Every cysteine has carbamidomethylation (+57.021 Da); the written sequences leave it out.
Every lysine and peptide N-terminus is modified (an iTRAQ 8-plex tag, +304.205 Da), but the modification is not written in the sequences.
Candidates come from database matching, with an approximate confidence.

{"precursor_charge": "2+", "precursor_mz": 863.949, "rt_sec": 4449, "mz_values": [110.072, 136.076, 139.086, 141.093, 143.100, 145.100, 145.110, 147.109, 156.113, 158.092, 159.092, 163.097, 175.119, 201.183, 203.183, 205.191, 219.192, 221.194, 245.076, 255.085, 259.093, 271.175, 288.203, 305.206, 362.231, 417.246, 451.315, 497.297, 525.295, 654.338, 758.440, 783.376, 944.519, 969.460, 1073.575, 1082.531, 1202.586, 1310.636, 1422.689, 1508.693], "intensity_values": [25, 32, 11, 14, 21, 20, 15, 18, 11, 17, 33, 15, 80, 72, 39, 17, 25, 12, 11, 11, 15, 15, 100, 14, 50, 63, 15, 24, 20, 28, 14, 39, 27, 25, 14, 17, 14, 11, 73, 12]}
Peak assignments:
  175.119 y1
  288.203 y2
  417.246 y3
  758.440 y6
  944.519 y7
  1073.575 y8
  1202.586 y9
  362.231 b1
  525.295 b2
  654.338 b3
  783.376 b4
  969.460 b5
  1082.531 b6
  1310.636 b8
  158.092 y1-NH3
  271.175 y2-NH3
  1422.689 b9-NH3
  497.297 a2
  245.076 internal-N(deam)E
  259.093 internal-EE
  136.076 imm Y
  159.092 imm W
Best match: GYEEWLLN(deam)EIR, probability 0.99
Chemical formula: C72[13C]7H119N18[15N]O24
Monoisotopic mass: 1725.8881 Da
Matched intensity: 66%
Bond coverage: 9 of 10
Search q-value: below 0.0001
Neutral mass: 1725.883 Da
Residues whose order the peaks leave open: L7-N8

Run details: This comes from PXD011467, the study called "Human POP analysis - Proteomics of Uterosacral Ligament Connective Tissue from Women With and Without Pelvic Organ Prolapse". Taxonomy: Homo sapiens. Conditions of this sample: material: uterosacral ligament connective tissue. Peptides were generated by digestion with trypsin. The instrument used was Q Exactive.